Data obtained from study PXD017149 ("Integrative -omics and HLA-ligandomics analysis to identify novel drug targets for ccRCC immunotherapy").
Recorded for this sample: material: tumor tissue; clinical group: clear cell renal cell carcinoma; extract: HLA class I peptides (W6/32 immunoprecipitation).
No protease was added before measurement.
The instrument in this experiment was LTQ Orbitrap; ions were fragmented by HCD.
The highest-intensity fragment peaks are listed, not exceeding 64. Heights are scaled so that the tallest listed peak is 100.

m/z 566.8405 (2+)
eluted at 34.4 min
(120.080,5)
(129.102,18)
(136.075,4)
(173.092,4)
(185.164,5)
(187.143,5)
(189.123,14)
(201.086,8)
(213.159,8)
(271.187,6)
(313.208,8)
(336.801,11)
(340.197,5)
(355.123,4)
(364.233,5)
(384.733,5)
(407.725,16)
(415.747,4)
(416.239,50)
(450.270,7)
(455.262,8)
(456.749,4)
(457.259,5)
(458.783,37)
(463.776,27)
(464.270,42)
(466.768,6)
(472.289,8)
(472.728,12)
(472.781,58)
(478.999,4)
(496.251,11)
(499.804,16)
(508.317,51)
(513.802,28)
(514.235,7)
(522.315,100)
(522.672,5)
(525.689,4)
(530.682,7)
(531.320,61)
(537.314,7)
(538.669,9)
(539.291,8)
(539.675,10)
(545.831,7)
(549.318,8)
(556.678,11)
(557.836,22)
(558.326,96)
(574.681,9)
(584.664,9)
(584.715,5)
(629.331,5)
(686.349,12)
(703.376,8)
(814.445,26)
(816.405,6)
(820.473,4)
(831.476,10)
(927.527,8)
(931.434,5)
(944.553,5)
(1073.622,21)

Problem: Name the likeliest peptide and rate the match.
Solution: RRFWGKIVA
Confidence in the match: confident

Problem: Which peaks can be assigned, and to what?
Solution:
  522.315 b8++
  558.326 prec-NH3++
  472.781 b7++
  416.239 b6++
  464.270 b7-NH3++
  513.802 b8-NH3++
  463.776 b7-H2O++
  814.445 b6-NH3
  557.836 prec-H2O++
  407.725 b6-NH3++
  189.123 y2
  686.349 b5-NH3
  831.476 b6
  703.376 b5
  927.527 b7-NH3
  313.208 b2
  213.159 int IV
  944.553 b7
  120.080 Imm-F
  185.164 int IV-CO
  629.331 b4-NH3
  820.473 y7

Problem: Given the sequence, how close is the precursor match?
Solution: Compared with the calculated m/z (566.8405), the error amounts to -0.1 ppm.

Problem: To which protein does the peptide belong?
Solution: GTP-binding protein GEM (GEM, P55040), residues 267 to 275.

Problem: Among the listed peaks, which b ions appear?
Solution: b2, b5, b6, b7 and b8.